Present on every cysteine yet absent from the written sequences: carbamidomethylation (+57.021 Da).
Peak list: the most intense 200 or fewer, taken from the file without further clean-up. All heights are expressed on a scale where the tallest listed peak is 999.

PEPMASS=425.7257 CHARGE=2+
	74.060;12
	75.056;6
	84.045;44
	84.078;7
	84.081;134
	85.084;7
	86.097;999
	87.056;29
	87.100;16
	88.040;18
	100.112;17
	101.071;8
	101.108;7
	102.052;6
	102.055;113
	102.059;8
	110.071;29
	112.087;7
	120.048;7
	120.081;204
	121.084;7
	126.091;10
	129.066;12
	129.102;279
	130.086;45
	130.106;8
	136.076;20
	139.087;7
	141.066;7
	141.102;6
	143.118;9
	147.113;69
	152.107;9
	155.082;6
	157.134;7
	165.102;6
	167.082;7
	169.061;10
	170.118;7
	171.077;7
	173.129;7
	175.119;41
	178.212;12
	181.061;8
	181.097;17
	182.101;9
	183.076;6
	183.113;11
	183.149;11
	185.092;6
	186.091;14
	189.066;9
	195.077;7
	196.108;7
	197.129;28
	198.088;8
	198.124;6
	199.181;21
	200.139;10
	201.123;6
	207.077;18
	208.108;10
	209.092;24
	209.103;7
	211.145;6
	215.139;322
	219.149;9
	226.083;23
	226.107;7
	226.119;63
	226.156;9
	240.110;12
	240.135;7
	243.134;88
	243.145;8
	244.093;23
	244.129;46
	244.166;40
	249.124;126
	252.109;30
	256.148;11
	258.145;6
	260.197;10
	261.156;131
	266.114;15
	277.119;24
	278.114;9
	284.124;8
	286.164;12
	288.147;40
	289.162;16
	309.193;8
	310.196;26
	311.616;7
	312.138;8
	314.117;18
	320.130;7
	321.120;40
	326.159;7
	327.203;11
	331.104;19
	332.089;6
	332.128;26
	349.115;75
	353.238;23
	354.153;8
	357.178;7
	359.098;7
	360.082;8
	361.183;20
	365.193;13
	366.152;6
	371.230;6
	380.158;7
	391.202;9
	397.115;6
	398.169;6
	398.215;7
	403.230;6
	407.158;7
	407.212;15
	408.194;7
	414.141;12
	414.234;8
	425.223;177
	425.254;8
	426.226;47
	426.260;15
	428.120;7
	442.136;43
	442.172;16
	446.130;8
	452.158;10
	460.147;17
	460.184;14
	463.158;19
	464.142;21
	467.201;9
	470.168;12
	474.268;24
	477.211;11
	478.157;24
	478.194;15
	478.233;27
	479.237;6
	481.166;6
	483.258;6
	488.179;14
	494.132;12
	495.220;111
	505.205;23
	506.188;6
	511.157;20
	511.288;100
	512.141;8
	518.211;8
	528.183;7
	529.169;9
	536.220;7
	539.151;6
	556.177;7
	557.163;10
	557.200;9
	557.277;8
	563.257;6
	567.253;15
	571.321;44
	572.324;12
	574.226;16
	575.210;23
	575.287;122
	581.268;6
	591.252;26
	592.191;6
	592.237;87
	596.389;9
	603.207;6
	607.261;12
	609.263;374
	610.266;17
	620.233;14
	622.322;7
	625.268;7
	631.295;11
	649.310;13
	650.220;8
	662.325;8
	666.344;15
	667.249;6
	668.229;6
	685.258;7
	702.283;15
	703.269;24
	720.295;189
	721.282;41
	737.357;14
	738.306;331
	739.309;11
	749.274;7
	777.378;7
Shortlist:
  KLN[Deamidated]AM[Oxidation]TR	probable, 95%
Molecular formula: C34H63N11O12S | Precursor error: -1.2 ppm | Observed mass: 849.437 Da
What each peak is: y(1) +R (175.119); y(5) (609.263); b(5) (575.287); b(5)++ (288.147); y(4)-NH3 (477.211); y(5)-H2O (591.252); y(5)-NH3 (592.237); b(5)-CH4SO (511.288); b(5)-H2O (557.277); a(1) (101.108); internal AM[Oxidation]T (320.130); immonium T (74.060); immonium K-NH3 (84.081); immonium L/I (86.097); immonium R-NH3 (112.087); immonium K-NH3 isotope (85.084); immonium L/I isotope (87.100); y(5) isotope (610.266)

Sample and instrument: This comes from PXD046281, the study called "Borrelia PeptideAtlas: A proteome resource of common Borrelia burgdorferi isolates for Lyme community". Species sampled: Borreliella burgdorferi. Experimental condition: run type: fraction series; strain: B31-5A4; extract: total proteome, high pH reversed-phase fractionation; fraction: fraction 7.